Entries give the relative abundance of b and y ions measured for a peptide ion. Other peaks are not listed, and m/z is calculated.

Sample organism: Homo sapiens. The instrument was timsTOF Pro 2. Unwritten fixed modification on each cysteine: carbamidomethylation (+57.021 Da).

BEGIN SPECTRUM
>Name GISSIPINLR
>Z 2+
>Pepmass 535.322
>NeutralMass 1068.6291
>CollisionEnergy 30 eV
258.1448 <6> = b3; 288.2030 <7> = y2; 345.1768 <7> = b4; 402.2459 <4> = y3; 458.2609 <5> = b5; 515.3300 <7> = y4
612.3828 <100> = y5; 725.4669 <14> = y6; 782.4407 <1> = b8; 812.4988 <12> = y7; 899.5309 <31> = y8
END SPECTRUM

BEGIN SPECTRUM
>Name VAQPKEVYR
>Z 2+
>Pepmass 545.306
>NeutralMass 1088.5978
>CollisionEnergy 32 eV
299.1714 <15> = b3; 338.1823 <20> = y2; 396.2242 <18> = b4; 437.2507 <13> = y3; 566.2933 <43> = y4; 653.3617 <8> = b6
694.3882 <29> = y5; 752.4301 <4> = b7; 791.4410 <100> = y6; 915.4935 <4> = b8; 919.4996 <21> = y7; 990.5367 <9> = y8
END SPECTRUM

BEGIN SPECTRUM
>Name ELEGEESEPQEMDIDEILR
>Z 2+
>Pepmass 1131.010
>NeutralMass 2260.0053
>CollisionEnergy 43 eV
401.2871 <82> = y3; 530.3297 <100> = y4; 558.2406 <62> = b5; 645.3566 <23> = y5; 687.2832 <37> = b6; 758.4407 <60> = y6
873.4677 <44> = y7; 903.3578 <81> = b8; 1000.4106 <23> = b9; 1004.5081 <35> = y8; 1133.5507 <45> = y9; 1257.5117 <35> = b11
1358.6620 <49> = y11; 1487.7046 <45> = y12
END SPECTRUM

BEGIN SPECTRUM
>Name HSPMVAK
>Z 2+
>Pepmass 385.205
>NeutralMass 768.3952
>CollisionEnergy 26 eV
225.0982 <49> = b2; 317.2183 <46> = y3; 322.1510 <8> = b3; 448.2588 <55> = y4; 453.1915 <84> = b4; 545.3116 <100> = y5
552.2599 <76> = b5; 623.2970 <7> = b6; 632.3436 <62> = y6
END SPECTRUM

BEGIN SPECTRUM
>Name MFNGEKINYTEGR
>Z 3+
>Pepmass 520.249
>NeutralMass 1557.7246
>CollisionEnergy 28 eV
232.1404 <3> = y2; 279.1162 <10> = b2; 361.1830 <4> = y3; 393.1591 <4> = b3; 450.1806 <8> = b4; 462.2307 <13> = y4
467.7262 <5> = b8++; 490.7616 <12> = y8++; 555.2829 <5> = y9++; 579.2231 <5> = b5; 583.7936 <16> = y10++; 625.2940 <22> = y5
640.8151 <100> = y11++; 664.3030 <4> = b11++; 707.3181 <3> = b6; 714.3493 <61> = y12++; 739.3369 <62> = y6; 820.4022 <7> = b7
852.4210 <42> = y7; 934.4451 <4> = b8; 980.5160 <9> = y8; 1097.5084 <1> = b9; 1109.5586 <2> = y9; 1166.5801 <4> = y10
1280.6229 <2> = y11
END SPECTRUM

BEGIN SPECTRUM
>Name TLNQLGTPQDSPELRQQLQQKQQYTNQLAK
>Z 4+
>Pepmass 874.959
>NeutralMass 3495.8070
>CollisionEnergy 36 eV
329.1819 <100> = b3; 331.2340 <66> = y3; 457.2405 <85> = b4; 570.3246 <69> = b5; 627.3461 <70> = b6; 674.3832 <87> = y6
728.3937 <41> = b7; 795.9335 <56> = y13++; 825.4465 <56> = b8; 889.9552 <95> = b16++; 965.5051 <36> = y8; 1093.5636 <63> = y9
1123.1060 <31> = y18++; 1385.2175 <44> = y23++
END SPECTRUM

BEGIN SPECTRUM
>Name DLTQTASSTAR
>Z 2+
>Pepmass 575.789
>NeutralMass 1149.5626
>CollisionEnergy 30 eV
330.1660 <24> = b3; 347.2037 <17> = y3; 434.2358 <18> = y4; 458.2245 <7> = b4; 521.2678 <40> = y5; 559.2722 <3> = b5
592.3049 <53> = y6; 630.3093 <13> = b6; 693.3526 <100> = y7; 804.3734 <4> = b8; 821.4112 <47> = y8; 905.4211 <23> = b9
922.4589 <23> = y9; 1035.5430 <9> = y10
END SPECTRUM

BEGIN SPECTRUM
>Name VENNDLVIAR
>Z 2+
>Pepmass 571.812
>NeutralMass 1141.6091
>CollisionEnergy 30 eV
229.1183 <24> = b2; 246.1561 <33> = y2; 343.1612 <29> = b3; 359.2401 <70> = y3; 457.2041 <27> = b4; 458.3085 <100> = y4
571.3926 <52> = y5; 572.2311 <27> = b5; 685.3151 <14> = b6; 686.4196 <84> = y6; 784.3835 <10> = b7; 800.4625 <90> = y7
897.4677 <40> = b8; 914.5054 <95> = y8; 1043.5480 <54> = y9
END SPECTRUM

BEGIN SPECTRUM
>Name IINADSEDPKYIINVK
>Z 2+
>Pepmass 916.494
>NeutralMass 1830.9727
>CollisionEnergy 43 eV
341.2183 <100> = b3; 360.2242 <88> = y3; 473.3082 <68> = y4; 527.2824 <83> = b5; 586.3923 <13> = y5; 749.4556 <74> = y6
858.3840 <46> = b8; 974.6033 <18> = y8; 1089.6302 <38> = y9
END SPECTRUM

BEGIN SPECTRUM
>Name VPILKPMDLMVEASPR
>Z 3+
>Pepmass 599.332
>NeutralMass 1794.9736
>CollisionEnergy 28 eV
359.2037 <33> = y3; 395.1998 <38> = y7++; 423.2966 <45> = b4; 430.2408 <51> = y4; 447.7595 <22> = b8++; 504.3015 <79> = b9++
551.3915 <34> = b5; 559.2834 <74> = y5; 569.8218 <66> = b10++; 619.3560 <66> = b11++; 623.3019 <28> = y11++; 658.3519 <67> = y6
683.8773 <45> = b12++; 687.3494 <45> = y12++; 719.3958 <32> = b13++; 743.8915 <35> = y13++; 789.3923 <32> = y7; 800.4335 <34> = y14++
848.9598 <100> = y15++; 894.5117 <29> = b8; 902.4764 <30> = y8; 1007.5958 <36> = b9; 1138.6362 <31> = b10; 1245.5966 <20> = y11
END SPECTRUM

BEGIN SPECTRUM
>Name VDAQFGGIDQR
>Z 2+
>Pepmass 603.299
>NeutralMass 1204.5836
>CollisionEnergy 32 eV
215.1026 <7> = b2; 286.1397 <17> = b3; 303.1775 <33> = y2; 414.1983 <25> = b4; 418.2045 <15> = y3; 531.2885 <12> = y4
561.2667 <12> = b5; 588.3100 <13> = y5; 618.2882 <6> = b6; 645.3315 <64> = y6; 675.3097 <4> = b7; 788.3937 <6> = b8
792.3999 <100> = y7; 903.4207 <7> = b9; 920.4584 <13> = y8; 991.4955 <12> = y9; 1106.5225 <3> = y10
END SPECTRUM